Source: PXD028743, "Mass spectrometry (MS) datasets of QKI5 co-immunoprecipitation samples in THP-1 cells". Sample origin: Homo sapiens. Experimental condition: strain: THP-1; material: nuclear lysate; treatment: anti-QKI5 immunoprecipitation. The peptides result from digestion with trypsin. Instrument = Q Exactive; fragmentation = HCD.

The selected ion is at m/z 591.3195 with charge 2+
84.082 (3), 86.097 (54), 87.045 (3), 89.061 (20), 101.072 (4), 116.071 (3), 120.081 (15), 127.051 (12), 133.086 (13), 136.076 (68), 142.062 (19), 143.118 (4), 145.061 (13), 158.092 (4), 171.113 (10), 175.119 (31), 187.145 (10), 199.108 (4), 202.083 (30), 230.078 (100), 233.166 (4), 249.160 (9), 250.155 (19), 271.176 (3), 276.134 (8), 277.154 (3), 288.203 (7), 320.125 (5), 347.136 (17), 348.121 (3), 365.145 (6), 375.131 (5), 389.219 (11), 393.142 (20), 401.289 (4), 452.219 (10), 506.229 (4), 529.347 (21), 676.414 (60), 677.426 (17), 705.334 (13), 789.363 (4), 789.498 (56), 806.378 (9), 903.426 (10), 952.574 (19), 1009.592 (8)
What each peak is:
b2 230.078
Y immonium 136.076
y5 676.414
y6 789.498
L/I immonium 86.097
y1 175.119
a2 202.083
y4 529.347
b3 393.142
y7 952.574
F immonium 120.081
a1 145.061
int. LFQ 389.219
int. YL-28 249.160
int. FQ 276.134
y8 1009.592
y2 288.203
a3 365.145
b3-18 375.131
y3 401.289
y1-17 158.092
Q immonium 101.072
b4 506.229
int. YL 277.154
y2-17 271.176
Interpretation: (+57.02)-DGYLFQLLR, 60% / D(+57.02)GYLFQLLR, 30%
Same sequence; the site is what is uncertain.
Protein: Histidine-rich glycoprotein (HRG, P04196) | Protein positions: 44-52 | Measured neutral mass: 1180.624 Da